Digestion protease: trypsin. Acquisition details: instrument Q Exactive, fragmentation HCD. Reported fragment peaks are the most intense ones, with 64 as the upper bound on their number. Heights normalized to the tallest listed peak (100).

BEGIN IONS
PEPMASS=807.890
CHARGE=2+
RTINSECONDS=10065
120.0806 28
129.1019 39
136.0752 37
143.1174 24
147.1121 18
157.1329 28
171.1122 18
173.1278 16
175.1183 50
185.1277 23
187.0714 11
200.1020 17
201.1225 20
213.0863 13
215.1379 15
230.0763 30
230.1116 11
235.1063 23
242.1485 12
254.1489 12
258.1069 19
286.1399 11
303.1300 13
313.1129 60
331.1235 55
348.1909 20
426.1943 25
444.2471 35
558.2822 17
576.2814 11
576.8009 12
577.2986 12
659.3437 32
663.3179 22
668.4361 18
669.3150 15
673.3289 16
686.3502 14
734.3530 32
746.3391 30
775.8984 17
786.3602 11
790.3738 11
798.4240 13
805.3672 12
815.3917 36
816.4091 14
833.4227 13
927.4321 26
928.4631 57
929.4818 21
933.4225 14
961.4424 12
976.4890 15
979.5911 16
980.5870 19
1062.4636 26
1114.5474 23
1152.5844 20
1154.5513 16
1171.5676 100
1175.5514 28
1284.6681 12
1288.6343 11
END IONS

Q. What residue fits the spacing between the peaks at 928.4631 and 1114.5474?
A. The match is tryptophan (W): gap 186.0843, residue mass 186.0793.

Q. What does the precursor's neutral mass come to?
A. Result 1613.765 Da; calc: (m/z − 1.00728) × 2.

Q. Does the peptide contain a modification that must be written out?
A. No, none.

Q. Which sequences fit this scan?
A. DNTIGWLEQNPEAK
Posterior probability: 99%

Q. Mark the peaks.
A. 1171.5676 (y10) | 313.1129 (b3-H2O) | 928.4631 (y8) | 331.1235 (b3) | 129.1019 (y1-H2O) | 815.3917 (y7) | 444.2471 (y4) | 230.0763 (b2) | 426.1943 (b4-H2O) | 1114.5474 (y9) | 201.1225 (y2-NH3) | 147.1121 (y1) | 558.2822 (y5) | 1154.5513 (y10-NH3) | 669.3150 (y6-NH3) | 686.3502 (y6) | 303.1300 (a3) | 1284.6681 (y11)

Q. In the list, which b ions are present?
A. b2 and b3.